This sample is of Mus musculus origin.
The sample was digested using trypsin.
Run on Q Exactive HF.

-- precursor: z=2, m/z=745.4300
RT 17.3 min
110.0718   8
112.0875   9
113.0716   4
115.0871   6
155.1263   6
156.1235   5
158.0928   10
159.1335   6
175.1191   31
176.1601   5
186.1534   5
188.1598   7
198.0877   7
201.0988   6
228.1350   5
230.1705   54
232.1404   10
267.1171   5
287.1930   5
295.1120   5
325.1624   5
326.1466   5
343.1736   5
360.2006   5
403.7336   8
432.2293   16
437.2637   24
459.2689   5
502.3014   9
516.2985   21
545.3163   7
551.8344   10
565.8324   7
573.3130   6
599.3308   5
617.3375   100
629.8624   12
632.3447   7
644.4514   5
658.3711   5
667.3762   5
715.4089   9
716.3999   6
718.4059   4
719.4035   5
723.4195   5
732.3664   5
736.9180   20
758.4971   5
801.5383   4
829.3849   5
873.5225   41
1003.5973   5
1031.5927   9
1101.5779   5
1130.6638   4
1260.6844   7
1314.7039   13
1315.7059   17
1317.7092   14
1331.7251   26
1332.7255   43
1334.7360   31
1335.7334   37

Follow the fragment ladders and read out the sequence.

Precursor (2+) at m/z 745.4300: neutral mass 1488.845 Da.

y ladder, read from the C-terminal end, beginning with water plus a proton (19.018):
y1 175.1191: +156.1013 = R
y2 232.1404: +57.0213 = G
y3 360.2006: +128.0602 = Q
y4 459.2689: +99.0683 = V
y6 617.3375: +158.0686 = a gap that could be A + S, or G + T
y7 732.3664: +115.0289 = D
The whole peptide (MH+) lies 757.49 above the last y ion, matching a gap of unknown composition

With a proton (1.007) as the starting point, the b ladder from the N-terminus reads:
b1 287.1930: +286.1857 = G with the terminal +229.16
b2 644.4514: +357.2584 = K(+229.16)
b3 758.4971: +114.0457 = N
b4 873.5225: +115.0254 = D
b6 1031.5927: +158.0702 = a gap that could be A + S, or G + T
b7 1130.6638: +99.0711 = V
Whole peptide (MH+, less water) minus the last b ion: 341.18 = a gap of unknown composition

The steps fix [TMT6plex]-GK[TMT6plex]ND<158.0702>VQGR, where a mass stands for residues that they leave open.

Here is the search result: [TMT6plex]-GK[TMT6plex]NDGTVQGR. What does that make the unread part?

GT weighs 158.069, for the gap of 158.0702.
The peptide's calculated mass is 1488.841 Da.

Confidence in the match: 99%
Identified fragments: 617.3375 = y6; 230.1705 = whole tag; 873.5225 = b4; 175.1191 = y1; 516.2985 = b6^2; 736.9180 = precursor-NH3^2; 629.8624 = b8^2; 158.0928 = y1-NH3; 232.1404 = y2; 1031.5927 = b6; 112.0875 = imm R-NH3; 565.8324 = b7^2; 287.1930 = b1; 360.2006 = y3; 1003.5973 = a6; 644.4514 = b2; 459.2689 = y4; 829.3849 = y8-NH3; 758.4971 = b3; 658.3711 = b9^2; 343.1736 = y3-NH3; 732.3664 = y7; 599.3308 = y6-H2O; 1130.6638 = b7